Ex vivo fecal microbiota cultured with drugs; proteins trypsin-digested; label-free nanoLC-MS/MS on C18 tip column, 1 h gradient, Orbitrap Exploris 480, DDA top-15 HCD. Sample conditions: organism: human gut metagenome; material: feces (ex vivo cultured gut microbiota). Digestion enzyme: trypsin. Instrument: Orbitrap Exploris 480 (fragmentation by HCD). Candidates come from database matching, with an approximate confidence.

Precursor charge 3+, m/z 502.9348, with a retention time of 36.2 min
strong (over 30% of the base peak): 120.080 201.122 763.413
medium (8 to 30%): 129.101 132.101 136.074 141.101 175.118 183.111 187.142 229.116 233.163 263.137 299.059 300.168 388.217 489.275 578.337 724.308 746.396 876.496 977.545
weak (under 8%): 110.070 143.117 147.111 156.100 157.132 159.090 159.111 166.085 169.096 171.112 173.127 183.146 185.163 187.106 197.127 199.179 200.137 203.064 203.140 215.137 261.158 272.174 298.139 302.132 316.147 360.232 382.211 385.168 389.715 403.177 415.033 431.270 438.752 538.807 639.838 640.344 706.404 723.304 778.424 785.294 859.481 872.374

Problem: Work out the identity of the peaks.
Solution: 175.12: y1; 360.23: y3; 431.27: y4; 578.34: y5; 763.41: y7; 382.21: y7++; 876.50: y8; 438.75: y8++; 977.55: y9; 489.28: y9++; 538.81: y10++; 639.84: y12++; 229.12: b2; 316.15: b3; 298.14: b3-H2O; 201.12: a2; 143.12: internal LG-CO; 171.11: internal LG; 187.14: internal TL-CO; 197.13: internal TL-H2O; 203.06: internal SD; 215.14: internal TL; 302.13: internal SDV; 403.18: internal SDVT; 120.08: imm(F); 640.34: y12++ 13C

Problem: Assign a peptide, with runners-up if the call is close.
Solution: DLSDVTLGQFAGKR
Probability: 0.99

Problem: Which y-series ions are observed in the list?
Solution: y1, y3, y4, y5, y7, y8, y9, y10 and y12.

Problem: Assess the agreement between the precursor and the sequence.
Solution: From the calculated m/z, 502.9352, an error of -0.8 ppm follows.